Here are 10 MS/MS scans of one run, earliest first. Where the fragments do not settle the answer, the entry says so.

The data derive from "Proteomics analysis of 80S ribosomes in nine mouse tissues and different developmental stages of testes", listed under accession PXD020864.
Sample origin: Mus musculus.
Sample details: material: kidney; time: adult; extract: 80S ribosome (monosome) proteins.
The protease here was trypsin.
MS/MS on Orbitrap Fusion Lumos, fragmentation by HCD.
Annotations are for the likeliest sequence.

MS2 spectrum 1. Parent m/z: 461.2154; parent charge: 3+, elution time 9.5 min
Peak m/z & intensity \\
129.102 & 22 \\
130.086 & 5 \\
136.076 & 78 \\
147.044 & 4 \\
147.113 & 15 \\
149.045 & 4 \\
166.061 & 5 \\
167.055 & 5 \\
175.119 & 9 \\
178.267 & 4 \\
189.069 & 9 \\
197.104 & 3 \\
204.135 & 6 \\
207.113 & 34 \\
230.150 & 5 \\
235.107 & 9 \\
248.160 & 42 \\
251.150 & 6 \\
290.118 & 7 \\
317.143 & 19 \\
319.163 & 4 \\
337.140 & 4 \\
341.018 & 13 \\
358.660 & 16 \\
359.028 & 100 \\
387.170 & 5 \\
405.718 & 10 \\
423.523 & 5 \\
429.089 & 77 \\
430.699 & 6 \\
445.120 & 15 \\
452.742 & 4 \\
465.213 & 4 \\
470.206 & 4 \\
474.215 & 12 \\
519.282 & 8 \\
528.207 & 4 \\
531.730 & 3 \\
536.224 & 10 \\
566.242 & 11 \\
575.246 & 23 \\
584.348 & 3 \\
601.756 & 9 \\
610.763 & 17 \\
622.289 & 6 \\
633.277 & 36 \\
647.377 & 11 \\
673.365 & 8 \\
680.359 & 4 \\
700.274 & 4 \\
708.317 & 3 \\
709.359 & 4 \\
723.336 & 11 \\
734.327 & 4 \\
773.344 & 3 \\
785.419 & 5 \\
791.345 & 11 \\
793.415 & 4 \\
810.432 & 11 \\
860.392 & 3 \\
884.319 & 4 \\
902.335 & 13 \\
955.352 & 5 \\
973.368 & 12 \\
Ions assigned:
- y1-H2O, 129.102
- b6++, 358.660
- y1, 147.113
- y9++, 566.242
- y4, 519.282
- b2, 251.150
- y1-NH3, 130.086
Best match: IHSC[+57.0215]FAM[+15.9949]TDRK - probable
Explained intensity: 10% | Bond coverage: 4 of 10 | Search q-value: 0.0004 | Protein match: Acyl-Coenzyme A dehydrogenase family, member 12 (Acad12, D3Z7X0)

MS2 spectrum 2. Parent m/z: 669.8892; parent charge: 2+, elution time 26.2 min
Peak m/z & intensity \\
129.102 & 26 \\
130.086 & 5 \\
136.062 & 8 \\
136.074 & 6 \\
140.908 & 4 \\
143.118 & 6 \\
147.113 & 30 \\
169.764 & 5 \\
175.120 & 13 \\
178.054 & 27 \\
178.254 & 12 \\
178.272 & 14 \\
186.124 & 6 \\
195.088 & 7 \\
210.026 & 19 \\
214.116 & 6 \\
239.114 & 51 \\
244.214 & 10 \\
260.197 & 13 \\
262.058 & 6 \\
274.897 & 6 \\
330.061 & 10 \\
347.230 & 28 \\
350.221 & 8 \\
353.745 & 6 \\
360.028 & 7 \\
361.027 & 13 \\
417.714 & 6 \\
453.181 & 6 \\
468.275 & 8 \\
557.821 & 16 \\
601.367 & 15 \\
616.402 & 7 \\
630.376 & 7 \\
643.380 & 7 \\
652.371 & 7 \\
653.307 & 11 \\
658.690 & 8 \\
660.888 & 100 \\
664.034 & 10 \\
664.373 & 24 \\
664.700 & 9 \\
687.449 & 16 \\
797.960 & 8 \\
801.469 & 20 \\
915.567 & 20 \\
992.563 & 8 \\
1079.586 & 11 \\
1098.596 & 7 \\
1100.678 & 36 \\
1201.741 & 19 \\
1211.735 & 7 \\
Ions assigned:
- precursor-H2O++, 660.888
- b2, 239.114
- y11, 1100.678
- y1, 147.113
- y3, 347.230
- y1-H2O, 129.102
- y9, 915.567
- y7, 687.449
- y12++, 601.367
- y2, 260.197
- b11, 1079.586
- b10, 992.563
- y6, 616.402
- internal GK, 186.124
- y1-NH3, 130.086
Best match: HTGKEVAGLVSLK - secure
Explained intensity: 50% | Bond coverage: 8 of 12 | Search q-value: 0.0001 | Protein match: Large ribosomal subunit protein uL11m (Mrpl11, Q9CQF0)

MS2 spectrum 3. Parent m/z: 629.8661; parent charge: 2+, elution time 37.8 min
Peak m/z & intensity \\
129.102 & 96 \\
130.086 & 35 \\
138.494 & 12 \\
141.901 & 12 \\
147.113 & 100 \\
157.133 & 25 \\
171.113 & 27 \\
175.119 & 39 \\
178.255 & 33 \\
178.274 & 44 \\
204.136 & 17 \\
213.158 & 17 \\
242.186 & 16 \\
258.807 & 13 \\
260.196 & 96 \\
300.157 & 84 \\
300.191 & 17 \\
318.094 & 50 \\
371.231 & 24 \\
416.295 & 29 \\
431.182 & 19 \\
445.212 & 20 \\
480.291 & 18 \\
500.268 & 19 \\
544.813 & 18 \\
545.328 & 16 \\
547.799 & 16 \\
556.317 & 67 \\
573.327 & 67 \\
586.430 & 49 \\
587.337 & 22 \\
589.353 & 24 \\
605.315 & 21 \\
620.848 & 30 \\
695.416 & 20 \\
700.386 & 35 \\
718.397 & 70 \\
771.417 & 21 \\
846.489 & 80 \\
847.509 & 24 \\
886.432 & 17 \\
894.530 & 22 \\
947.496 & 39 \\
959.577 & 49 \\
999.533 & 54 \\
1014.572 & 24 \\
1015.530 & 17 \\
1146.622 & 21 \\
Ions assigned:
- y1, 147.113
- y2, 260.196
- y1-H2O, 129.102
- b3, 300.157
- y7, 846.489
- y6, 718.397
- y10++, 573.327
- b9, 999.533
- y8, 959.577
- y6-H2O, 700.386
- y1-NH3, 130.086
- b2, 171.113
- y5, 589.353
- y3-H2O, 371.231
- b7, 771.417
- b9++, 500.268
- y9++, 544.813
- y8++, 480.291
- y2-H2O, 242.186
Best match: LGELKETVELK - secure
Explained intensity: 55% | Bond coverage: 9 of 10 | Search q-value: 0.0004 | Protein match: Golgin subfamily A member 2 (Golga2, Q921M4)

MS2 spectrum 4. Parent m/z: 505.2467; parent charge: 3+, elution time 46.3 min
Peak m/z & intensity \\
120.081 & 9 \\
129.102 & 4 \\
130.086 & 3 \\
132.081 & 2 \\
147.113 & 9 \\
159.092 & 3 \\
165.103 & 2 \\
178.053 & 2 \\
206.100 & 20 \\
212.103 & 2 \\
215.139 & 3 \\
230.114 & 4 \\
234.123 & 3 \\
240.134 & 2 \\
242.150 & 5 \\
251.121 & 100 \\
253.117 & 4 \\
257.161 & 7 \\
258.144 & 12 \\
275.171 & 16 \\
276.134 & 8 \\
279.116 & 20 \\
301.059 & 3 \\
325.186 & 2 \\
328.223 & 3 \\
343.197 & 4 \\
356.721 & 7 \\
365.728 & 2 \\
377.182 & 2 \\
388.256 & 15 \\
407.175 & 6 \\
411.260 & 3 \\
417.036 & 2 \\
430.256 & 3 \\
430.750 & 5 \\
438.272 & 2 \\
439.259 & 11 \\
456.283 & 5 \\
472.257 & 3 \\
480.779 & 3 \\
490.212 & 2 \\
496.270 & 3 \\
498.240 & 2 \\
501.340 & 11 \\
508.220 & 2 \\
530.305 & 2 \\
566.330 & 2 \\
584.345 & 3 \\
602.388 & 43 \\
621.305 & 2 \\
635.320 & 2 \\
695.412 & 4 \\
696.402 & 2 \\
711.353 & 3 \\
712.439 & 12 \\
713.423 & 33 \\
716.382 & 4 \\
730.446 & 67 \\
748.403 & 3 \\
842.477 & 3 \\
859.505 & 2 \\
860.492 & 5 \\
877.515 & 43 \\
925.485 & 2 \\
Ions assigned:
- y6, 711.353
- imm(W), 159.092
- y8, 925.485
- y4, 498.240
Best match: IC[+57.0215]EWTINVHEGR - uncertain
Likely also present: MFQTLIQK [z=2] - y1 147.113, y2 275.171, b2 279.116, y3 388.256, b3 407.175, y4 501.340, b4 508.220, y5 602.388, b5 621.305, y6 730.446, y7 877.515

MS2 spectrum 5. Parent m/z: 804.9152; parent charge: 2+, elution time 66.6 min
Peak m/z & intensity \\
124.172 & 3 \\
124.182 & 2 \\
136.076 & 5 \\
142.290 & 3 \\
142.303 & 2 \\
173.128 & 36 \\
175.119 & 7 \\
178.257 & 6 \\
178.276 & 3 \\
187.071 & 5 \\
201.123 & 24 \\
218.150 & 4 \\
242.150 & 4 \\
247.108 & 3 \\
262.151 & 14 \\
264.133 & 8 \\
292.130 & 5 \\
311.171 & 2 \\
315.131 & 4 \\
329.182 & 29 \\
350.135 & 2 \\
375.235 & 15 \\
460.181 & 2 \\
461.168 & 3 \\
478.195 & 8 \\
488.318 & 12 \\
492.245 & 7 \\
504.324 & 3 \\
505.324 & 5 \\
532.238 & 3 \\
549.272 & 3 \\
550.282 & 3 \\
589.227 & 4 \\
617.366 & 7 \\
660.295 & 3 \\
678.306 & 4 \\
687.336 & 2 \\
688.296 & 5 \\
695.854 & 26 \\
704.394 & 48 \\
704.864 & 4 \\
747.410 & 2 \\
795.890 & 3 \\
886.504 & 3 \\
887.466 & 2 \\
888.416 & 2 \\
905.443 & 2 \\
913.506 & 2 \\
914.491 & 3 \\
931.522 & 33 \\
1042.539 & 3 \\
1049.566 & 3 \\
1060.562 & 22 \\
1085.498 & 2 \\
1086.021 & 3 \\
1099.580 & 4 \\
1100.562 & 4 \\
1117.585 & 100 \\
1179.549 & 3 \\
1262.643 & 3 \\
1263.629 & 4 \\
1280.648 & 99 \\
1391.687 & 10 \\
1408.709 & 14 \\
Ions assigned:
- y10, 1117.585
- y11, 1280.648
- y6, 704.394
- a2, 173.128
- y8, 931.522
- b3, 329.182
- y12-H2O++, 695.854
- b2, 201.123
- y9, 1060.562
- y3, 375.235
- y2, 262.151
- y12, 1408.709
- y4, 488.318
- y12-NH3, 1391.687
- internal QYGE, 478.195
- internal QY-CO, 264.133
- y5, 617.366
- y1, 175.119
- b4, 492.245
- imm(Y), 136.076
- internal GE, 187.071
- internal QY, 292.130
- b6, 678.306
- y10-NH3, 1100.562
- y11-NH3, 1263.629
- internal LQ, 242.150
- internal GEQ, 315.131
- y12++, 704.864
- y10-H2O, 1099.580
- b5, 549.272
- y8-NH3, 914.491
- b5-NH3, 532.238
- b6-H2O, 660.295
- y11-H2O, 1262.643
- internal YGE, 350.135
- b8-NH3, 888.416
- b3-H2O, 311.171
- y8-H2O, 913.506
- b8, 905.443
Best match: SLQYGEQVSEILSR - secure
Explained intensity: 88% | Bond coverage: 11 of 13 | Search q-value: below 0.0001 | Protein match: DnaJ heat shock protein family (Hsp40) member C13 (Dnajc13, D4AFX7)

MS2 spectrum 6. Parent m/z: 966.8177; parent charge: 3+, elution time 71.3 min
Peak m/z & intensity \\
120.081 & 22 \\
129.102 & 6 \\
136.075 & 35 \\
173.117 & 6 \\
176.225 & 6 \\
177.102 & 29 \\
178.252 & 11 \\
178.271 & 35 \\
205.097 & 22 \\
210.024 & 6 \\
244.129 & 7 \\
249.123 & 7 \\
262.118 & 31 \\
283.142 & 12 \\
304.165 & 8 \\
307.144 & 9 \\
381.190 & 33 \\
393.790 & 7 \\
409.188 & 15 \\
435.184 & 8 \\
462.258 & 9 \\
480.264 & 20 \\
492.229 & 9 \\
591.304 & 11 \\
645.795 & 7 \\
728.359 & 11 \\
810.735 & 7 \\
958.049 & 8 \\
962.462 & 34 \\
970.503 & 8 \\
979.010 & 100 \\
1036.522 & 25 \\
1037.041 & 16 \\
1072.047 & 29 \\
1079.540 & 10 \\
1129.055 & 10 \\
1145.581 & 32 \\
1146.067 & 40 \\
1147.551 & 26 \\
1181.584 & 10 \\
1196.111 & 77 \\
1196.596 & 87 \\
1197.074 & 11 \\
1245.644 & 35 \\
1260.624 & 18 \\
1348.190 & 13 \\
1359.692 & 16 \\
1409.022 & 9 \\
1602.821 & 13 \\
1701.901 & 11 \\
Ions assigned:
- y18++, 979.010
- y22++, 1196.111
- b22-NH3++, 1146.067
- y23++, 1245.644
- y8, 962.462
- a4, 381.190
- y21++, 1145.581
- b3, 262.118
- y20++, 1072.047
- a2, 177.102
- y10, 1147.551
- y19++, 1036.522
- b2, 205.097
- imm(F), 120.081
- y11, 1260.624
- y12, 1359.692
- b4, 409.188
- y14, 1602.821
- internal GQP, 283.142
- y5, 591.304
- y6, 728.359
- y15, 1701.901
- y4, 462.258
- internal GFV, 304.165
- y18-NH3++, 970.503
- internal DK, 244.129
- internal TF, 249.123
- y1-H2O, 129.102
Best match: GFGFVTFADPASVDKVLGQPHHELDSK - secure
Explained intensity: 67% | Bond coverage: 17 of 26 | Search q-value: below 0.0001 | Protein match: RNA-binding protein Musashi homolog 2 (Msi2, Q920Q6)

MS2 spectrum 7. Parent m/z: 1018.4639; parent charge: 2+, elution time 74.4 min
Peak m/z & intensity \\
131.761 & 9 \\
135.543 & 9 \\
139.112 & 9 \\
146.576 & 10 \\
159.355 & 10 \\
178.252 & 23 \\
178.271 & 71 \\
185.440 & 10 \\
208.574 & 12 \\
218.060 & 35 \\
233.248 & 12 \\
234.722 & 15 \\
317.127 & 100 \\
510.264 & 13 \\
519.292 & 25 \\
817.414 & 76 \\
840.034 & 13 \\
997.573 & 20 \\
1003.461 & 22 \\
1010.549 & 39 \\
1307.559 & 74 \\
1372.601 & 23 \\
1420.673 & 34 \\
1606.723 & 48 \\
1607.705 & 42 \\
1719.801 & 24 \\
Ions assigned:
- b3, 317.127
- y7, 817.414
- y11, 1307.559
- y14, 1606.723
- b2, 218.060
- y12, 1420.673
- y15, 1719.801
Best match: C[+57.0215]GVIGEIGC[+57.0215]SWPLTDSER - probable
Explained intensity: 50% | Bond coverage: 6 of 17 | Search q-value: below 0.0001 | Protein match: N-acetyltaurine hydrolase (Pter, Q60866)

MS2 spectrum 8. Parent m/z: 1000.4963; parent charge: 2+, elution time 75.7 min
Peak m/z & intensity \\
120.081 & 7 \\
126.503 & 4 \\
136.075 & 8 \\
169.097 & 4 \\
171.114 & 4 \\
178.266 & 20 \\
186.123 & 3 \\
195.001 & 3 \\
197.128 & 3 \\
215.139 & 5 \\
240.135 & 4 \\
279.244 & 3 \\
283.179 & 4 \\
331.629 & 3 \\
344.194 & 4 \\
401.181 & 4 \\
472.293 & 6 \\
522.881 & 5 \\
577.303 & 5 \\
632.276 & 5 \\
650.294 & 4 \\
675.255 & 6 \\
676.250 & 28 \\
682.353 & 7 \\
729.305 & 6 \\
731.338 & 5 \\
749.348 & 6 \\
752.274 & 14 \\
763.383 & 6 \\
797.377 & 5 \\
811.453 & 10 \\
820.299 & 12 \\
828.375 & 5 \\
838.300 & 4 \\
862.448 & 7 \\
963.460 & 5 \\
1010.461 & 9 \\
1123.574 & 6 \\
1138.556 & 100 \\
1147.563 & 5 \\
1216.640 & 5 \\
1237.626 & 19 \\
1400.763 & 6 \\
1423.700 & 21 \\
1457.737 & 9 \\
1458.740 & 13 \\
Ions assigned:
- y9, 1138.556
- y11, 1423.700
- y10, 1237.626
- imm(Y), 136.075
- y5, 682.353
- imm(F), 120.081
- b7, 862.448
- b6, 763.383
- y6, 797.377
- b2, 215.139
- b5, 577.303
- b3-H2O, 344.194
- b2-H2O, 197.128
Best match: ITFSQWVPLMDESYRK - probable
Explained intensity: 46% | Bond coverage: 6 of 15 | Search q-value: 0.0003 | Protein match: Bifunctional epoxide hydrolase 2 (Ephx2, P34914)

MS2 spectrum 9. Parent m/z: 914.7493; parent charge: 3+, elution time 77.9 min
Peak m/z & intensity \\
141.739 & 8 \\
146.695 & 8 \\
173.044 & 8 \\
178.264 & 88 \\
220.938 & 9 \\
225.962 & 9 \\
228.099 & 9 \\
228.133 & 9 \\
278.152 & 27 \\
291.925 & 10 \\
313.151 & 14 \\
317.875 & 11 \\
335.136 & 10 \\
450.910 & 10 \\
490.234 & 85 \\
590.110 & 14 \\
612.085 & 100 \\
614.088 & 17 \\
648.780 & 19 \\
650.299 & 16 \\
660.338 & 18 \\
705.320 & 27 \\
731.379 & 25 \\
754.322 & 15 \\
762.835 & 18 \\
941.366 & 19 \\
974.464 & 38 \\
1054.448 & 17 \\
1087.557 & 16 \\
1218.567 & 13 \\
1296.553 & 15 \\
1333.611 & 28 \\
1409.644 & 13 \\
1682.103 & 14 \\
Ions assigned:
- y4, 490.234
- y9, 974.464
- y12, 1333.611
- y2, 278.152
- b13++, 705.320
- y7, 731.379
- b9, 941.366
- b12++, 648.780
- b14++, 762.835
- y6, 660.338
- b10, 1054.448
- y10, 1087.557
- b7, 650.299
- b14-NH3++, 754.322
- b12, 1296.553
- b13, 1409.644
- internal NL, 228.133
Best match: DGTAHPAMC[+57.0215]LQNLDMLNEAGLPDMK - secure
Explained intensity: 53% | Bond coverage: 12 of 24 | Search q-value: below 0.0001 | Protein match: Acylcarnitine hydrolase (Ces2c, Q91WG0)

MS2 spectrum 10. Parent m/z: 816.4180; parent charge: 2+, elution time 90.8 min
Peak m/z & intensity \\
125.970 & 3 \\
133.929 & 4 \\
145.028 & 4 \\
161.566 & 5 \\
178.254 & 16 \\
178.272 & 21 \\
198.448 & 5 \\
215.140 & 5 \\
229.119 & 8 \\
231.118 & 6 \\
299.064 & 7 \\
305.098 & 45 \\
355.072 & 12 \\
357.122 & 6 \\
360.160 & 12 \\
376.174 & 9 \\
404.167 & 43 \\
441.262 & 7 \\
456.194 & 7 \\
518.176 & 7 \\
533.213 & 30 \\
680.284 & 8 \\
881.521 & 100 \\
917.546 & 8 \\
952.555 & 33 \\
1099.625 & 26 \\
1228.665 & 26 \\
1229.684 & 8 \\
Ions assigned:
- y8, 881.521
- b2, 305.098
- b3, 404.167
- y9, 952.555
- b4, 533.213
- y11, 1228.665
- y10, 1099.625
- internal MVE, 360.160
- a3, 376.174
- internal VE, 229.119
- b5, 680.284
- y8++, 441.262
- internal MV, 231.118
Best match: [+42.0106]-MMVEFAPLNTPLAR - probable
Explained intensity: 75% | Bond coverage: 5 of 13 | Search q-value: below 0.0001 | Protein match: 2-acylglycerol O-acyltransferase 1 (Mogat1, Q91ZV4)